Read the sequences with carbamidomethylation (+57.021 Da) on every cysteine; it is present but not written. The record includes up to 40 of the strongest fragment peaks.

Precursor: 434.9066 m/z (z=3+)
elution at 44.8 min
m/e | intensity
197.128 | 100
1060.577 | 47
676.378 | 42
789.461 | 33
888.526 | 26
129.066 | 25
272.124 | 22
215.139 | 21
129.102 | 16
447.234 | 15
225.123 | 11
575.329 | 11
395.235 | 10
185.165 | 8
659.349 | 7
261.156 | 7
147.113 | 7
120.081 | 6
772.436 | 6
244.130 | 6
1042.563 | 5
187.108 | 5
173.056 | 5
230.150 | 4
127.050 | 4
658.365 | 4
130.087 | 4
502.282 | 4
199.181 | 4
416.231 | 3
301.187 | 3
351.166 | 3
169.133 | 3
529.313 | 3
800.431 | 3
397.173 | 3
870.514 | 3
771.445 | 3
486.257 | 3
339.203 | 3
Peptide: EIGDVLTKWNK (confidence 0.99)
Calculated mass: 1301.6980 Da
Matched intensity: 66%
Protein: 6-phosphogluconate dehydrogenase, decarboxylating (SMACR_02832, A0A8S9A005)
Residues the ladder does not order: E1-I2
Fragment assignments:
ion	m/z
y_1-H2O+	129.10
y_1-NH3+	130.09
y_1+	147.11
int(GD)	173.06
a_2+	215.14
b_2-H2O+	225.12
int(TK)	230.15
y_2-NH3+	244.13
y_2+	261.16
int(GDV)	272.12
y_6++	395.24
b_4-H2O+	397.17
int(TKW)	416.23
y_3+	447.23
y_8++	502.28
int(LTKW)	529.31
y_4+	575.33
y_5-H2O+	658.37
y_5-NH3+	659.35
y_5+	676.38
y_6-H2O+	771.45
y_6-NH3+	772.44
y_6+	789.46
y_7-H2O+	870.51
y_7+	888.53
b_9+	1042.56
y_9+	1060.58

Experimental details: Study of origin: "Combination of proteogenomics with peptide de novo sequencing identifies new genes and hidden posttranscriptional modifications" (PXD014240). Organism of origin: Sordaria macrospora. Proteins were cut into peptides with trypsin.